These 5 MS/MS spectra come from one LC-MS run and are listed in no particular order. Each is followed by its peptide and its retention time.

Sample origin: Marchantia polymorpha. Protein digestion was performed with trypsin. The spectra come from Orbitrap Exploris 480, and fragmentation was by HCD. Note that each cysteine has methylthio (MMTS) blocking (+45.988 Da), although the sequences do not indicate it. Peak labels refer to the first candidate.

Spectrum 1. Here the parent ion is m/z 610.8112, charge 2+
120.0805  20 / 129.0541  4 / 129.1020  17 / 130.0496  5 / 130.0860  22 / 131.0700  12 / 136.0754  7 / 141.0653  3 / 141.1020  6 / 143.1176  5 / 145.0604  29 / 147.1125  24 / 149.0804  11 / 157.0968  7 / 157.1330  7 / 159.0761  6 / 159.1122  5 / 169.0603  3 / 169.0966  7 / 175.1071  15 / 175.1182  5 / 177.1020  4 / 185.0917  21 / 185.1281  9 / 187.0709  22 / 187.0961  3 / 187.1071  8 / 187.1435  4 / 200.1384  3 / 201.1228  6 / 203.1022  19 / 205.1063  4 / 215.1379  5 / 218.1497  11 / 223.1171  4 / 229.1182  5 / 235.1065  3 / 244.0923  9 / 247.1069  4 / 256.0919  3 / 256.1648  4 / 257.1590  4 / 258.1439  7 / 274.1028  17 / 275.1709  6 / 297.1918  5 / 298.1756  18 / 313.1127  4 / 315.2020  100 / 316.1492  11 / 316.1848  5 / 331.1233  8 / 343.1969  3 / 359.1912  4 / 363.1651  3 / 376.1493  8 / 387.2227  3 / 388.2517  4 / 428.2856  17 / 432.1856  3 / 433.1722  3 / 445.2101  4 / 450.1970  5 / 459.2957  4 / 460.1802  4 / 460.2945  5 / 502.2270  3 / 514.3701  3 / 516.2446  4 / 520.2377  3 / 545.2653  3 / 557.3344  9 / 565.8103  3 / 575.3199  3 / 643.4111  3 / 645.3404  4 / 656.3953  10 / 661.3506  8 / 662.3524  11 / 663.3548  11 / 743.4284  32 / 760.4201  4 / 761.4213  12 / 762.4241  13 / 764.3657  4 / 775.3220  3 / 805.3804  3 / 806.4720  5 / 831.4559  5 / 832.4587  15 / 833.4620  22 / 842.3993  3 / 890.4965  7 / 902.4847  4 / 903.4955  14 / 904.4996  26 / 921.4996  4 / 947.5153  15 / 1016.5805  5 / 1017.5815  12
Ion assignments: 147.1125 = y(1) +K | 218.1497 = y(2) +A | 315.2020 = y(3) +P | 428.2856 = y(4) +I | 656.3953 = y(6) +VE | 743.4284 = y(7) +S | 890.4965 = y(8) +F | 947.5153 = y(9) +G | 145.0604 = b(2) +SG | 274.1028 = b(3) +E | 331.1233 = b(4) +G | 129.1020 = y(1)-H2O | 130.0860 = y(1)-NH3 | 200.1384 = y(2)-H2O | 201.1228 = y(2)-NH3 | 297.1918 = y(3)-H2O | 298.1756 = y(3)-NH3 | 256.0919 = b(3)-H2O | 313.1127 = b(4)-H2O | 460.1802 = b(5)-H2O | 775.3220 = b(8)-H2O | 244.0923 = int(GEG) | 316.1492 = int(SVE) | 120.0805 = immonium F
Best match: SGEGFSVEIPAK
Confidence: very strong
Close rivals: none found
RT: 69.9 min

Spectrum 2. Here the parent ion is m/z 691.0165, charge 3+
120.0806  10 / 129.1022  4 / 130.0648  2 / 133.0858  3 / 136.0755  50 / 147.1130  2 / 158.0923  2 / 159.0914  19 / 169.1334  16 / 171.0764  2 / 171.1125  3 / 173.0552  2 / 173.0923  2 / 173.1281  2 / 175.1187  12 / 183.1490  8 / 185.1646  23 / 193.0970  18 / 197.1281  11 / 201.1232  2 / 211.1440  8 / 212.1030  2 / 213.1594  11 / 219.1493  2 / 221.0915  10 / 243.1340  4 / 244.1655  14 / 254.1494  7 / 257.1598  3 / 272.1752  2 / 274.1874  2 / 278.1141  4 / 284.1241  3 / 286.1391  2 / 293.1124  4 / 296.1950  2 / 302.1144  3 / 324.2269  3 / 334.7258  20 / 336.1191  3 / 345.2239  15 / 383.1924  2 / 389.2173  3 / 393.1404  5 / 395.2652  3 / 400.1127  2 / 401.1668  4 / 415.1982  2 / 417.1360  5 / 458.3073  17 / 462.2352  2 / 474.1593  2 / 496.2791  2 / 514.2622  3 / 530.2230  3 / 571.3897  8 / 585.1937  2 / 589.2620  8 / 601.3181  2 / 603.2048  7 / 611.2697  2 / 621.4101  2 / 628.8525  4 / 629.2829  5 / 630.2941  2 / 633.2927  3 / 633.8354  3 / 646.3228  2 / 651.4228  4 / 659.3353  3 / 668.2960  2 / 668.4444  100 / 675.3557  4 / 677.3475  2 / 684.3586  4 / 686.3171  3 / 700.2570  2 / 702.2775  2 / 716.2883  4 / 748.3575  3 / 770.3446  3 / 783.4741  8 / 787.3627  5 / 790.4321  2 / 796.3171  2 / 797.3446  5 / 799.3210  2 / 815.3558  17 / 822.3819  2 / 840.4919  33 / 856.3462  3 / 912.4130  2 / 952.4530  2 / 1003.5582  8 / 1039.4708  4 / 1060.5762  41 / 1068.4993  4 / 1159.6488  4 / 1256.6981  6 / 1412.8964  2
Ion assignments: 175.1187 = y(1) +R | 274.1874 = y(2) +V | 345.2239 = y(3) +A | 458.3073 = y(4) +I | 571.3897 = y(5) +L | 668.4444 = y(6) +P | 334.7258 = y(6)(2+) | 783.4741 = y(7) +D | 840.4919 = y(8) +G | 1003.5582 = y(9) +Y | 1060.5762 = y(10) +G | 1159.6488 = y(11) +V | 1256.6981 = y(12) +P | 628.8525 = y(12)(2+) | 213.1594 = b(2) +VL | 514.2622 = b(4) +WD | 686.3171 = b(6) +DG | 815.3558 = b(7) +E | 912.4130 = b(8) +P | 1068.4993 = b(10) +VG | 158.0923 = y(1)-NH3 | 257.1598 = y(2)-NH3 | 651.4228 = y(6)-NH3 | 797.3446 = b(7)-H2O | 185.1646 = a(2) | 787.3627 = a(7) | 169.1334 = int(PV-CO) | 171.1125 = int(AV) | 173.0552 = int(DG) | 183.1490 = int(PL-CO) | 193.0970 = int(GY-CO) | 197.1281 = int(PV) | 211.1440 = int(PL) | 221.0915 = int(GY) | 254.1494 = int(PVG) | 278.1141 = int(GYG) | 284.1241 = int(GEP) | 302.1144 = int(WD) | 324.2269 = int(PLI) | 336.1191 = int(YGD) | 383.1924 = int(GEPV) | 393.1404 = int(GYGD) | 395.2652 = int(PLIA) | 415.1982 = int(LWD) | 474.1593 = int(WDDG) | 530.2230 = int(LWDD) | 589.2620 = int(PVGYGD) | 136.0755 = immonium Y | 159.0914 = immonium W
Best match: VLWDDGEPVGYGDPLIAVR
Confidence: strong
Close rivals: none found
RT: 115.6 min

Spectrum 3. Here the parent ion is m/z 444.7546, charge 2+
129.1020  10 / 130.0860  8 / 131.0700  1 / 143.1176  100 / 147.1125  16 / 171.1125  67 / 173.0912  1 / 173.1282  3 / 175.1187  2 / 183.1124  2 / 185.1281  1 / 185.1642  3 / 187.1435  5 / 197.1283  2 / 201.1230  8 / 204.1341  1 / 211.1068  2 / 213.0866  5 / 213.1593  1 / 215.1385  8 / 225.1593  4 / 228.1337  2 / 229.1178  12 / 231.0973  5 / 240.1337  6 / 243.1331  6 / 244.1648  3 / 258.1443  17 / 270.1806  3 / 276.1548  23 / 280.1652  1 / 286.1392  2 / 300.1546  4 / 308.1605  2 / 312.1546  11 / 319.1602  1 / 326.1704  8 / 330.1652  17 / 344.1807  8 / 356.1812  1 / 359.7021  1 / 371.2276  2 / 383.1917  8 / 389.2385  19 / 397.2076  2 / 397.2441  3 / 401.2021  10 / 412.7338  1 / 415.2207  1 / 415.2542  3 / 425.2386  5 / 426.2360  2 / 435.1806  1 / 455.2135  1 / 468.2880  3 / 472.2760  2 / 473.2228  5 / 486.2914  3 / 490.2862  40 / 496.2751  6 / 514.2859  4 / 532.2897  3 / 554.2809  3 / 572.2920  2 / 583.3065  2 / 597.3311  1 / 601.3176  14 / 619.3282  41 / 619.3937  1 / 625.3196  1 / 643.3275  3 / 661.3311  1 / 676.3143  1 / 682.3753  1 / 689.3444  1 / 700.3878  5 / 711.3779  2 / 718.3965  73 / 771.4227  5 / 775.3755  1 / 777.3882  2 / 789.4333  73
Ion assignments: 147.1125 = y(1) +K | 276.1548 = y(2) +E | 389.2385 = y(3) +L | 490.2862 = y(4) +T | 619.3282 = y(5) +E | 718.3965 = y(6) +V | 359.7021 = y(6)(2+) | 789.4333 = y(7) +A | 171.1125 = b(2) +VA | 270.1806 = b(3) +V | 129.1020 = y(1)-H2O | 130.0860 = y(1)-NH3 | 258.1443 = y(2)-H2O | 371.2276 = y(3)-H2O | 472.2760 = y(4)-H2O | 601.3176 = y(5)-H2O | 700.3878 = y(6)-H2O | 771.4227 = y(7)-H2O | 143.1176 = a(2) | 187.1435 = int(TL-CO) | 197.1283 = int(TL-H2O) | 201.1230 = int(VE-CO) | 211.1068 = int(VE-H2O) | 213.0866 = int(ET-H2O) | 215.1385 = int(TL) | 229.1178 = int(VE) | 231.0973 = int(ET) | 243.1331 = int(LE) | 300.1546 = int(AVE) | 312.1546 = int(VET-H2O) | 326.1704 = int(ETL-H2O) | 330.1652 = int(VET) | 344.1807 = int(ETL) | 401.2021 = int(AVET) | 473.2228 = int(ETLE)
Best match: VAVETLEK
Confidence: very strong
Close rivals: none found
RT: 40.0 min

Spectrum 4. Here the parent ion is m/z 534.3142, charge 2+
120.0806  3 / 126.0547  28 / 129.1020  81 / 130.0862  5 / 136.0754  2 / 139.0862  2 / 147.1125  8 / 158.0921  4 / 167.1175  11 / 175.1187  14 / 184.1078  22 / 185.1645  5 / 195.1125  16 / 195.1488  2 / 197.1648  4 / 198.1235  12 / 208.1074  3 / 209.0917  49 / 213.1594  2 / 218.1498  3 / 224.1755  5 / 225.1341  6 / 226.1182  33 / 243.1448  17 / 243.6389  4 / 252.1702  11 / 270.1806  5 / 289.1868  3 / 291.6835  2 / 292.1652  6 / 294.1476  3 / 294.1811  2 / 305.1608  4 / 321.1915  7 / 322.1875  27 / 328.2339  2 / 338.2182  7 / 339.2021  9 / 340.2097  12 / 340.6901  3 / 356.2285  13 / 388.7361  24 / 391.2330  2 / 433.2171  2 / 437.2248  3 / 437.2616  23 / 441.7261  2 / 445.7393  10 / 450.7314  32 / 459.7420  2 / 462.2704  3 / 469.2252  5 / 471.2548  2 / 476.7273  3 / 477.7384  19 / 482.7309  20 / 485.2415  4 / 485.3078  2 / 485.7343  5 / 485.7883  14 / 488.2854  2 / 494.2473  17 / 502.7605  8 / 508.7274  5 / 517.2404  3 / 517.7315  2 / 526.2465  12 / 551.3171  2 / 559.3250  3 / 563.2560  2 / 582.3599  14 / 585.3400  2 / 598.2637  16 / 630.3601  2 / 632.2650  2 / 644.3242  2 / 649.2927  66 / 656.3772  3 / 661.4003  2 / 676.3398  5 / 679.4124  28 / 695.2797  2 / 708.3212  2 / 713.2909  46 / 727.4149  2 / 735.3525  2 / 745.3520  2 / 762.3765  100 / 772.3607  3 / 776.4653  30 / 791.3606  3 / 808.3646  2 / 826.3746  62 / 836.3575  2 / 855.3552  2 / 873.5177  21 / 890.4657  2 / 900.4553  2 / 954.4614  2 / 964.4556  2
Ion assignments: 147.1125 = y(1) +K | 218.1498 = y(2) +A | 289.1868 = y(3) +A | 485.3078 = y(5) +PV | 582.3599 = y(6) +P | 291.6835 = y(6)(2+) | 679.4124 = y(7) +P | 340.2097 = y(7)(2+) | 776.4653 = y(8) +P | 388.7361 = y(8)(2+) | 873.5177 = y(9) +P | 437.2616 = y(9)(2+) | 485.7883 = y(10)(2+) +P | 195.1125 = b(2) +PP | 292.1652 = b(3) +P | 129.1020 = y(1)-H2O | 130.0862 = y(1)-NH3 | 167.1175 = a(2)
Best match: PPPPPPPVAAK
Confidence: very strong
Close rivals: none found
RT: 36.2 min

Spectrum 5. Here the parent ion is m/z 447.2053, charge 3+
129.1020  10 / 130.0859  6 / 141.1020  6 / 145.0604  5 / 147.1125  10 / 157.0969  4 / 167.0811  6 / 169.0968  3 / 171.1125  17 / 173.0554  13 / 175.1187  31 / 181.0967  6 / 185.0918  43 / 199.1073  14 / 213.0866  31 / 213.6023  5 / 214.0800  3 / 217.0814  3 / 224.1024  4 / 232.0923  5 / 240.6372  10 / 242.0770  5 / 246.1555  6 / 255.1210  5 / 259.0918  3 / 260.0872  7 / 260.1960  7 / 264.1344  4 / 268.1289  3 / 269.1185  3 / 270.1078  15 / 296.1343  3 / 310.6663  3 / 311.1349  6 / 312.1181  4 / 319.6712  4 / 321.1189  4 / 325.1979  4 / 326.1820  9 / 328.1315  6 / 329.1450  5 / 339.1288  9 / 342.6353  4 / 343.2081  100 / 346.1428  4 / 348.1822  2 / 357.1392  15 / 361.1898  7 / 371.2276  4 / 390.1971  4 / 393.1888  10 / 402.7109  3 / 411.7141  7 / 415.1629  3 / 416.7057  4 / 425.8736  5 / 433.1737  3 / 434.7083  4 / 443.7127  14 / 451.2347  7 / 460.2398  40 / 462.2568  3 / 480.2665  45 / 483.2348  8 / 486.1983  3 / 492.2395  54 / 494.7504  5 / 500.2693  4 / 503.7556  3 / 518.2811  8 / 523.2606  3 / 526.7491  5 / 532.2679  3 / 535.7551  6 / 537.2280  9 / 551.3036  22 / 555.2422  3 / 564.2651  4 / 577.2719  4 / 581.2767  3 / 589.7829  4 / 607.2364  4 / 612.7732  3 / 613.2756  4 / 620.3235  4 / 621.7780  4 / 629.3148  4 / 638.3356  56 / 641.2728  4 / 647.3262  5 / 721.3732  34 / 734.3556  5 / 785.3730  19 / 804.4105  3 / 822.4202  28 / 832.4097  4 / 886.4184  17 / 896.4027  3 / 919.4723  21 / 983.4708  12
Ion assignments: 175.1187 = y(1) +R | 246.1555 = y(2) +A | 343.2081 = y(3) +P | 480.2665 = y(4) +H | 240.6372 = y(4)(2+) | 551.3036 = y(5) +A | 638.3356 = y(6) +S | 319.6712 = y(6)(2+) | 785.3730 = y(7) +M(ox) | 393.1888 = y(7)(2+) | 886.4184 = y(8) +T | 443.7127 = y(8)(2+) | 983.4708 = y(9) +P | 492.2395 = y(9)(2+) | 535.7551 = y(10)(2+) +S | 564.2651 = y(11)(2+) +G | 621.7780 = y(12)(2+) +D | 213.0866 = b(2) +PD | 270.1078 = b(3) +G | 357.1392 = b(4) +S | 555.2422 = b(6) +PT | 325.1979 = y(3)-H2O | 326.1820 = y(3)-NH3 | 462.2568 = y(4)-H2O | 620.3235 = y(6)-H2O | 310.6663 = y(6)-H2O(2+) | 721.3732 = y(7)-CH4SO | 361.1898 = y(7)-CH4SO(2+) | 822.4202 = y(8)-CH4SO | 411.7141 = y(8)-CH4SO(2+) | 434.7083 = y(8)-H2O(2+) | 919.4723 = y(9)-CH4SO | 460.2398 = y(9)-CH4SO(2+) | 483.2348 = y(9)-H2O(2+) | 503.7556 = y(10)-CH4SO(2+) | 526.7491 = y(10)-H2O(2+) | 532.2679 = y(11)-CH4SO(2+) | 589.7829 = y(12)-CH4SO(2+) | 612.7732 = y(12)-H2O(2+) | 339.1288 = b(4)-H2O | 537.2280 = b(6)-H2O | 185.0918 = a(2) | 329.1450 = a(4) | 425.8736 = precursor-CH4SO(3+) | 141.1020 = int(PA-CO) | 145.0604 = int(GS) | 169.0968 = int(PA) | 171.1125 = int(PT-CO) | 173.0554 = int(DG) | 181.0967 = int(PT-H2O) | 199.1073 = int(PT) | 242.0770 = int(DGS-H2O) | 260.0872 = int(DGS) | 296.1343 = int(SAH) | 328.1315 = int(PTM(ox)-H2O) | 346.1428 = int(PTM(ox)) | 433.1737 = int(SPTM(ox)) | 641.2728 = int(PTM(ox)SAH) | 613.2756 = y(12)-H2O(2+) isotope
Best match: PDGSPTM(ox)SAHPAR
Confidence: very strong
Close rivals: none found
RT: 20.2 min